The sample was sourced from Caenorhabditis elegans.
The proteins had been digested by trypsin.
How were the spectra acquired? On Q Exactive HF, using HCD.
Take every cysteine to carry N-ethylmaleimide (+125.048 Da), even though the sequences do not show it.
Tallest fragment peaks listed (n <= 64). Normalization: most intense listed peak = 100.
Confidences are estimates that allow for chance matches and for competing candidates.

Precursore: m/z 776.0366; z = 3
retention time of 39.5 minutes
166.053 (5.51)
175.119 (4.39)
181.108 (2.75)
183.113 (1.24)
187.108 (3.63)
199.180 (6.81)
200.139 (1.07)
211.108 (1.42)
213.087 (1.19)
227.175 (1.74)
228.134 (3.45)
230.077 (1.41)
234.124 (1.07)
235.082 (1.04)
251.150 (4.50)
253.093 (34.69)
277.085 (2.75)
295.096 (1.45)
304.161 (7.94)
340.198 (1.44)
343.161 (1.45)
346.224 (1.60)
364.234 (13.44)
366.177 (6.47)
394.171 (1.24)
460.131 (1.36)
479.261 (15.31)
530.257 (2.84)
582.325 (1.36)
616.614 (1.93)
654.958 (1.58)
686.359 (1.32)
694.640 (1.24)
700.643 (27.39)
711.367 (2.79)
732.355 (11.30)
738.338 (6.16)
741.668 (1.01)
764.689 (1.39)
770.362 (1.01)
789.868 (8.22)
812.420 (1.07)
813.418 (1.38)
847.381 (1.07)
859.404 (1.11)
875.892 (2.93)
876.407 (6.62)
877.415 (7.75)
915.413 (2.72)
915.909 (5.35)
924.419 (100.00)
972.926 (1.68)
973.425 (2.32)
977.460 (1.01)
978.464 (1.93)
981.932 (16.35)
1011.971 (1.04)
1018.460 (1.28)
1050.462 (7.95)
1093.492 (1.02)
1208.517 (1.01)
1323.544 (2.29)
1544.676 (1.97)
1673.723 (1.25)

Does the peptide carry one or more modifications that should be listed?
Yes, modified as follows: a diglycine remnant of ubiquitin on K9.

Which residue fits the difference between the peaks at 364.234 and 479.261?
That is a gap of 115.027, so it matches aspartate (D) (residue mass 115.027).

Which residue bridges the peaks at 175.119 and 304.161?
Observed 129.042, residue mass 129.043, matched to glutamate (E).

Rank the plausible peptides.
ILHDPGDDK(+114.04)WGYERPEER
Certainty: 99%
Lower-ranked matches: n/a

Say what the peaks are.
* 175.119 = y1
* 304.161 = y2
* 530.257 = y4
* 686.359 = y5
* 978.464 = y7
* 732.355 = y10^2+
* 789.868 = y11^2+
* 847.381 = y12^2+
* 875.892 = y13^2+
* 924.419 = y14^2+
* 981.932 = y15^2+
* 654.958 = y15^3+
* 1050.462 = y16^2+
* 700.643 = y16^3+
* 738.338 = y17^3+
* 227.175 = b2
* 364.234 = b3
* 479.261 = b4
* 1011.971 = b16^2+
* 1018.460 = y8-NH3
* 915.413 = y14-H2O^2+
* 915.909 = y14-NH3^2+
* 972.926 = y15-H2O^2+
* 973.425 = y15-NH3^2+
* 346.224 = b3-H2O
* 199.180 = a2
* 770.362 = parent-NH3^3+
* 213.087 = int DP
* 251.150 = int LH
* 253.093 = int HD
* 366.177 = int LHD